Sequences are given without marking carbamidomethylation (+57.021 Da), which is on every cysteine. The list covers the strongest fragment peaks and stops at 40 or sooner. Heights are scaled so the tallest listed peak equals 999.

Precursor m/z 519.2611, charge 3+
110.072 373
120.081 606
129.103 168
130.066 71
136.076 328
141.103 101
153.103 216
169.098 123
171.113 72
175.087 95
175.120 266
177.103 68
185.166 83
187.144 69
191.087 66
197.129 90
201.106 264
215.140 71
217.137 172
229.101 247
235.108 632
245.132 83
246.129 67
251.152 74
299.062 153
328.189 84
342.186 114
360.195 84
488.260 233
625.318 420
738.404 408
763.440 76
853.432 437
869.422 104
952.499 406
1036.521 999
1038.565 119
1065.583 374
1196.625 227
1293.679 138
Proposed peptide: DFPMLVDLHQQGR
Chance of being right: 0.99
Calculated monoisotopic mass: 1554.7613 Da; Precursor error: +0.1 ppm; Backbone bonds with an ion: 9 of 12; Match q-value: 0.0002; Neutral mass: 1554.761 Da
Assigned peaks:
m/z 110.07: imm H
m/z 120.08: imm F
m/z 175.12: y1
m/z 201.11: internal-PM-CO
m/z 217.14: internal-ML-CO
m/z 229.10: internal-PM
m/z 235.11: a2
m/z 245.13: internal-ML
m/z 251.15: internal-LH
m/z 328.19: internal-LVD
m/z 342.19: internal-PML
m/z 488.26: y4
m/z 625.32: y5
m/z 738.40: y6
m/z 853.43: y7
m/z 952.50: y8
m/z 1065.58: y9
m/z 1196.63: y10
m/z 1293.68: y11

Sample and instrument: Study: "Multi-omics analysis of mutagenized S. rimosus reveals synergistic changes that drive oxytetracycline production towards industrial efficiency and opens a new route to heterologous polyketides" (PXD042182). In terms of species, the sample is from Streptomyces rimosus subsp. rimosus. Digestion: trypsin. Measurements were performed with Q Exactive HF as the instrument. Processing: isotope clusters collapsed and converted to charge 1; other peaks left as measured.